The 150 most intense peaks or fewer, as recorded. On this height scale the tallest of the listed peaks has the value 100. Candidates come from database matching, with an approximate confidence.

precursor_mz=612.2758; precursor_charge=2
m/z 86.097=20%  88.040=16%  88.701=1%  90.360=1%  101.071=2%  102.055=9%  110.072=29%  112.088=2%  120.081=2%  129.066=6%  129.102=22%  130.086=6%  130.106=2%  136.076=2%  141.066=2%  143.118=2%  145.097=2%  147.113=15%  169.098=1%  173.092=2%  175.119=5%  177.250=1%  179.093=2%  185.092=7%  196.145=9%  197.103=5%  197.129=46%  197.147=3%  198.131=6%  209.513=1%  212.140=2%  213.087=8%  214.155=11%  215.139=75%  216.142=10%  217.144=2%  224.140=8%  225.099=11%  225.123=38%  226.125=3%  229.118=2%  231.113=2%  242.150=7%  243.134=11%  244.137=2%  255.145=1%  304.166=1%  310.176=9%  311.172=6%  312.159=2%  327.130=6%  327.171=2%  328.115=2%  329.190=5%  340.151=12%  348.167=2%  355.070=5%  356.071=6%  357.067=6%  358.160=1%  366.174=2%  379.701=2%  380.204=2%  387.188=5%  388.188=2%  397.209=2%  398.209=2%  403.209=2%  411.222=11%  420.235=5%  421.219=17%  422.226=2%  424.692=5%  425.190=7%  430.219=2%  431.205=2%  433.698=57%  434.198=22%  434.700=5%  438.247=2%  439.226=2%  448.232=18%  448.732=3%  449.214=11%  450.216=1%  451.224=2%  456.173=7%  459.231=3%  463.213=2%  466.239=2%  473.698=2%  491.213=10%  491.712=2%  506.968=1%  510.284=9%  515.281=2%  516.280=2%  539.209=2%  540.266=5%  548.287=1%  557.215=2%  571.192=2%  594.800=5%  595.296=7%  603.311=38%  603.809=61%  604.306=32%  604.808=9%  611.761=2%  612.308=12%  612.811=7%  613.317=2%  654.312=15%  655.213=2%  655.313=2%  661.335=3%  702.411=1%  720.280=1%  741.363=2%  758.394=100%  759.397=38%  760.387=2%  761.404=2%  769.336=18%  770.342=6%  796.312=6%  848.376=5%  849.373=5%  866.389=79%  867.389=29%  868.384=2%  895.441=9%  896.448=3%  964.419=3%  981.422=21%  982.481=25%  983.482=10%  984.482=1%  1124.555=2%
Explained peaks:
- 147.113: y1 +K
- 310.176: y2 +Y
- 411.222: y3 +T
- 540.266: y4 +E
- 654.312: y5 +N
- 769.336: y6 +D
- 866.389: y7 +P
- 433.698: y7++
- 981.422: y8 +D
- 491.213: y8++
- 243.134: b2 +EL
- 358.160: b3 +D
- 129.102: y1-H2O
- 130.086: y1-NH3
- 848.376: y7-H2O
- 424.692: y7-H2O++
- 225.123: b2-H2O
- 340.151: b3-H2O
- 102.055: a1
- 215.139: a2
- 185.092: int(DP-CO)
- 213.087: int(DP)
- 229.118: int(LD)
- 327.130: int(PDN)
- 328.115: int(DPD)
- 456.173: int(PDNE)
- 720.280: int(PDNETY)
- 86.097: imm(L/I)
- 88.040: imm(D)
- 136.076: imm(Y)
- 130.106: y1-H2O iso1
- 216.142: a2 iso1
- 217.144: a2 iso2
- 226.125: b2-H2O iso1
- 244.137: b2 iso1
- 434.198: y7++ iso1
- 434.700: y7++ iso2
- 491.712: y8++ iso1
- 655.313: y5 iso1
- 770.342: y6 iso1
- 849.373: y7-H2O iso1
- 867.389: y7 iso1
First choice: ELDPDNETYK (confidence 0.99)
Modified residues: none; Calculated mass: 1222.5354 Da; Precursor error: +1.4 ppm; From protein: Small glutamine-rich tetratricopeptide repeat-containing protein alpha (SGTA, O43765); Protein positions: 187-196; Taxon: Homo sapiens; Precursor neutral mass: 1222.537 Da; Residues whose order the peaks leave open: E1-L2

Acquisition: Material from Homo sapiens was analysed. Conditions of this sample: run type: fraction series; strain: Hep3B; material: cells; health: hepatocellular carcinoma; method: Q Exactive, data-dependent LC-MS/MS; fraction: fraction 6. Which fragmentation method? HCD.